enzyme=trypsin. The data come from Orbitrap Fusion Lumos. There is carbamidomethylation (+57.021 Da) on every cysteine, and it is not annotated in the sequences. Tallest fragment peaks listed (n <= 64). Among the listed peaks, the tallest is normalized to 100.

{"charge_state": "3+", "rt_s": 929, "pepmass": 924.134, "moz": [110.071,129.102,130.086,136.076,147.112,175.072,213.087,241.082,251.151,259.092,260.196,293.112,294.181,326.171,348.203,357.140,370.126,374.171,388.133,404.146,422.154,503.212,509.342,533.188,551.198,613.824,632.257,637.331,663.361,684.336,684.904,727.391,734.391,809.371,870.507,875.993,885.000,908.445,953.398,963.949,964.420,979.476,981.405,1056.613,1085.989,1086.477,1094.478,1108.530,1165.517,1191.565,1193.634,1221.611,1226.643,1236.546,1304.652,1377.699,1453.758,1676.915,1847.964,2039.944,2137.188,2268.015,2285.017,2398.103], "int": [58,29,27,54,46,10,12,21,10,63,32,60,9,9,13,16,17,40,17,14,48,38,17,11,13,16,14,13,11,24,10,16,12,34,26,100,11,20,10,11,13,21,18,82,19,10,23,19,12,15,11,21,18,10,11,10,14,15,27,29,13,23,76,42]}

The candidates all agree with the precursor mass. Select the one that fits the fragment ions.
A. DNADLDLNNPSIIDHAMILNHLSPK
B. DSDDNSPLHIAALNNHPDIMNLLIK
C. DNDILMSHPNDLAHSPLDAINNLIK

Answer: B

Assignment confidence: very high, 99%
Ion assignments: {"imm H": 110.071, "y1-18": 129.102, "y1-17": 130.086, "y1": 147.112, "a2": 175.072, "y2": 260.196, "internal-PDI": 326.171, "internal-PLH": 348.203, "internal-PDIMNL": 684.336, "y9": 1056.613, "b20^2": 1085.989, "b10": 1094.478, "b11": 1165.517, "b12": 1236.546, "y15": 1676.915, "b19": 2039.944, "y19": 2137.188, "b21-17": 2268.015, "b21": 2285.017, "b22": 2398.103}